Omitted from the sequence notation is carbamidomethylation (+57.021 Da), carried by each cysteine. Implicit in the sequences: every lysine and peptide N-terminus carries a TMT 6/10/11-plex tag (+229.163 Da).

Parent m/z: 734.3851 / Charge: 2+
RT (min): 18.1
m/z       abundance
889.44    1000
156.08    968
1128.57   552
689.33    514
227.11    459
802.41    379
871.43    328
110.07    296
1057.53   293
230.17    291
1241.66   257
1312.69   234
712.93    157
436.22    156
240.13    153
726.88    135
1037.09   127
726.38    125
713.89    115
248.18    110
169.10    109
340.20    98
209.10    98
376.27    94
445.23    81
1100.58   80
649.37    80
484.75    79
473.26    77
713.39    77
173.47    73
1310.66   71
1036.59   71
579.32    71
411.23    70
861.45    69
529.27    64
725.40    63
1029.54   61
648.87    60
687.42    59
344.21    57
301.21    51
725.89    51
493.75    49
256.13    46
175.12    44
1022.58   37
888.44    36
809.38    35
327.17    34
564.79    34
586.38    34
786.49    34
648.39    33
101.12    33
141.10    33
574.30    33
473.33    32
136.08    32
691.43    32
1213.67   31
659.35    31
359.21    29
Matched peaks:
y1 +H	156.08
y2 +A	227.11
y3 +L	340.20
y4 +A	411.23
y6 +PA	579.32
b1 +N	344.21
b2 +E	473.26
b3 +T	574.30
b4 +D	689.33
b5 +L	802.41
b6 +S	889.44
b8 +PA	1057.53
b9 +A	1128.57
b10 +L	1241.66
b11 +A	1312.69
y2-H2O	209.10
b6-H2O	871.43
a6	861.45
a8	1029.54
a9	1100.58
internal PA-CO	141.10
internal PA	169.10
internal PAA	240.13
internal SPA	256.13
internal SPAA	327.17
imm H	110.07
whole tag	230.17
Best candidate: NETDLSPAALAH
Confidence in the match: 0.99
Mods: only the fixed ones | Formula: C60[13C]4H103N16[15N]O22 | Matched intensity: 73% | Bond coverage: 10 of 11 | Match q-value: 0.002 | From protein: Proteasome subunit beta (CTHT_0065060, G0SG52) | Protein positions: 50-61 | Species: Chaetomium thermophilum | Peptide ends: one end was not made by the enzyme

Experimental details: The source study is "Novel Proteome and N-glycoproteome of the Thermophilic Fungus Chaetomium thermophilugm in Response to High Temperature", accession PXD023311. The biological material was derived from Thermochaetoides thermophila. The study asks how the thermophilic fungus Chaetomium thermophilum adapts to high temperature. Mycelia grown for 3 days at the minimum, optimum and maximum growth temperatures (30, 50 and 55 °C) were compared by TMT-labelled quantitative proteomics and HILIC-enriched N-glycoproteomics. Experimental condition: strain: CGMCC 3.17990; material: mycelium; medium: CCM medium; time: 3 days growth; temperature: 30, 50 and 55 °C mixed in one TMT set; fraction: 5. Protease for the digest: trypsin. Peptides were fragmented with HCD and the spectra were recorded on Q Exactive Plus.